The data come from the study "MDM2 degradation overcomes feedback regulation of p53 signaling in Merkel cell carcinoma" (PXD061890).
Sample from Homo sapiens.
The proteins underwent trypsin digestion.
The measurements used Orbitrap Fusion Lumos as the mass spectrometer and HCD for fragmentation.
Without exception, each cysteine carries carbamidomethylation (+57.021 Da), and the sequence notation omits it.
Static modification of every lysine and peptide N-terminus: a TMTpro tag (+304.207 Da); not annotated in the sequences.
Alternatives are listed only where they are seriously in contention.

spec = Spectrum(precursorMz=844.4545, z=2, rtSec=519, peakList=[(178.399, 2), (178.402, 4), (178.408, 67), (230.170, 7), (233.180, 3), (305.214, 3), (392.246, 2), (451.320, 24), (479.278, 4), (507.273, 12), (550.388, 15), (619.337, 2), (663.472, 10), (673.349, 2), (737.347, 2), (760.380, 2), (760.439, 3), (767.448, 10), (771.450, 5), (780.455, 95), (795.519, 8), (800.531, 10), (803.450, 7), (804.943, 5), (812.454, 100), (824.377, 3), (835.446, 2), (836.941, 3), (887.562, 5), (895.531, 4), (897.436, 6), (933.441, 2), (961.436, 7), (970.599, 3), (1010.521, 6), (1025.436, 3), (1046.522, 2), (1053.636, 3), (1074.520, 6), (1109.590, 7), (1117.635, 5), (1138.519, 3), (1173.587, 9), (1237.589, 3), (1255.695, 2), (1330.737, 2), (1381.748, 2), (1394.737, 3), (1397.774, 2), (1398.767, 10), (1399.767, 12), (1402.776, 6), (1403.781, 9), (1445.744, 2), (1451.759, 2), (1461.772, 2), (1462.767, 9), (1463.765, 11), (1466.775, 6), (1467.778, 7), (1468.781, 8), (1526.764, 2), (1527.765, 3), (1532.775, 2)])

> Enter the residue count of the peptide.
Number of residues: 9.

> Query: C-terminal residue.
Lysine (K)

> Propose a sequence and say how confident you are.
#1 SDM[Oxidation]M[Oxidation]SHLVK (confidence 99%)

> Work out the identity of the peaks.
intact tag at 305.214; b1 at 392.246; y1 at 451.320; a2 at 479.278; b2 at 507.273; y2 at 550.388; y3 at 663.472; b4-CH4SO at 737.347; y4 at 800.531; prec-CH4SO 2+ at 812.454; b5-CH4SO at 824.377; prec-H2O 2+ at 835.446; y5 at 887.562; b6-CH4SO at 961.436; y6-CH4SO at 970.599; b6 at 1025.436; b7-CH4SO at 1074.520; y7-CH4SO at 1117.635; b7 at 1138.519; b8-CH4SO at 1173.587; b8 at 1237.589

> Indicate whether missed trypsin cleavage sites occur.
No.

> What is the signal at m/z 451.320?
m/z 451.320 represents y1, namely the last residue (K), charge 1+.